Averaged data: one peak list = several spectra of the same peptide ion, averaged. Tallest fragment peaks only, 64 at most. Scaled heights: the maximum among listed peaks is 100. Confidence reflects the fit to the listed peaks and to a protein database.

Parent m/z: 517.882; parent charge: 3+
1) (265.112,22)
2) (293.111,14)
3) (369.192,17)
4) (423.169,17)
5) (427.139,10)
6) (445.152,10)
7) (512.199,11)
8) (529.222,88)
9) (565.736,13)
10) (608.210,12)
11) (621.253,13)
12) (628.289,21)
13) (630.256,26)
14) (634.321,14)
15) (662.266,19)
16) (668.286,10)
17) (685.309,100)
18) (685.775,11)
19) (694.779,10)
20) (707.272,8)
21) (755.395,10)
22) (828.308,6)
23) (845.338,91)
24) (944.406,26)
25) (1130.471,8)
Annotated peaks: y3 +GHR (369.192) | y4 +C[+57.0215] (529.222) | y4^2 (265.112) | y5 +V (628.289) | y6 +G (685.309) | y7 +C[+57.0215] (845.338) | y7^2 (423.169) | y8 +V (944.406) | y10 +GE (1130.471) | y10^2 (565.736) | y11^2 +E (630.256) | y12^2 +E (694.779) | b2 +YE (293.111) | b5 +EGE (608.210) | b6 +V (707.272) | y6-17 (668.286) | y7-17 (828.308) | y11-18^2 (621.253) | y12-18^2 (685.775) | parent-17^3 (512.199) | int(EEGE) (445.152)
Likeliest peptide: YEEGEVC[+57.0215]GVC[+57.0215]GHR
Estimated confidence: 99%
Chemical formula: C62H94N20O23S2
Monoisotopic mass: 1550.6242 Da
Order not fixed by the main ion series: G4-E5, G11-R13

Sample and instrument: Material from Zea mays was analysed. These are CID spectra.